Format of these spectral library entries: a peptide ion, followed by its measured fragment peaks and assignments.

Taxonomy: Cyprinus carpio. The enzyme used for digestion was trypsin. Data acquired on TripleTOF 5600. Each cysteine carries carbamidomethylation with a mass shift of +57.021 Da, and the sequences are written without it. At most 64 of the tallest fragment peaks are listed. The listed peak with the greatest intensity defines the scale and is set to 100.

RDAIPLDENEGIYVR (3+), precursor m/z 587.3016
	104.05|10
	129.11|25
	130.05|7
	136.08|23 imm. Y
	173.10|7
	175.12|10 y1
	199.18|7
	217.14|38
	226.08|8
	240.14|10
	245.08|10 int DE
	245.12|10
	270.12|8
	274.18|15 y2
	276.16|15
	326.18|26
	343.18|18 b3
	426.20|10
	428.26|46 a4
	431.15|12
	437.25|28 y3
	456.26|100 b4
	515.24|10
	518.28|8
	520.23|12
	544.23|8
	607.36|78 y5
	608.37|13
	666.40|35 b6
	681.33|13
	715.36|14
	718.38|15 y6-H2O
	732.39|15
	736.39|30 y6
	773.29|8
	781.41|59 b7
	782.40|10
	833.43|15 y7-NH3
	850.44|23 y7
	873.44|47
	874.48|12
	910.45|15 b8
	961.48|13 y8-H2O
	962.45|7 y8-NH3
	972.52|46
	979.49|7 y8
	1002.54|7
	1024.51|7 b9
	1072.47|7
	1077.48|34 y9-NH3
	1085.63|13
	1087.49|7
	1094.51|23 y9
	1105.48|7
	1125.54|7
	1193.50|5
	1194.57|5
	1201.71|2
	1210.60|5
	1220.63|5
	1240.58|10
	1308.57|2
	1515.77|13
	1715.88|3
Reliability: confident

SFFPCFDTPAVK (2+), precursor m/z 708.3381
	102.05|5
	110.07|5
	120.08|25 imm. F
	129.10|5
	133.04|5 imm. C(cam)
	136.07|9
	147.11|5 y1
	169.14|9
	207.11|27 a2
	228.17|5 y2-H2O
	235.11|24 b2
	258.09|11 int PC
	259.11|5
	270.15|9
	382.18|5 b3
	395.14|5
	400.24|7
	404.20|5
	405.16|7
	414.27|31 y4
	421.20|5
	453.28|5
	469.24|5
	491.25|11
	515.31|18 y5
	517.75|33 y9²⁺
	520.20|7
	591.29|13 y10²⁺
	603.23|5
	624.33|5
	630.34|13 y6
	678.31|7
	685.37|5
	711.88|5
	735.36|5
	750.38|5
	777.40|20
	789.36|5
	805.45|5
	888.38|5
	893.93|5
	894.46|5
	921.46|5
	928.50|5
	937.44|35 y8
	944.48|5
	975.99|5
	990.48|5
	1008.53|5
	1020.53|5
	1034.49|100 y9
	1057.54|4
	1064.00|4
	1095.54|5
	1098.48|4
	1101.59|5
	1107.58|4
	1155.59|4
	1163.55|5 y10-H2O
	1175.54|4
	1181.56|11 y10
	1188.59|4
	1235.59|4
	1545.77|5
Reliability: confident

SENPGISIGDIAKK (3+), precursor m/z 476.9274
	120.08|7
	126.06|7
	129.10|22
	155.08|9 int PG
	173.13|12
	175.12|7
	189.09|34 a2
	212.10|12 int NP
	217.08|40 b2
	226.08|9
	240.17|14
	269.13|14 int NPG
	275.20|8 y2
	286.14|8 int IGD
	337.19|14
	346.25|17 y3
	354.21|8
	355.20|12
	416.25|7 y8²⁺
	459.34|10 y4
	485.20|9 b5
	485.28|9
	549.83|53 y11²⁺
	553.26|7
	574.39|9
	598.35|7 y12-NH3²⁺
	606.84|13 y12²⁺
	615.32|9
	631.38|78 y6
	667.32|10 b7-H2O
	668.30|7 b7-NH3
	676.84|7
	706.39|7
	728.42|9
	744.46|16 y7
	752.39|5
	783.37|12
	796.46|5
	831.49|100 y8
	935.43|3
	944.58|9 y9
	970.66|3
	973.50|4
	980.47|3
	1001.59|19 y10
	1002.61|9
	1011.48|3
	1042.54|3
	1098.61|3
	1255.66|2
	1386.72|2
	1418.57|2
	1441.74|2
	1506.74|2
	1541.77|2
	1939.93|4
Reliability: confident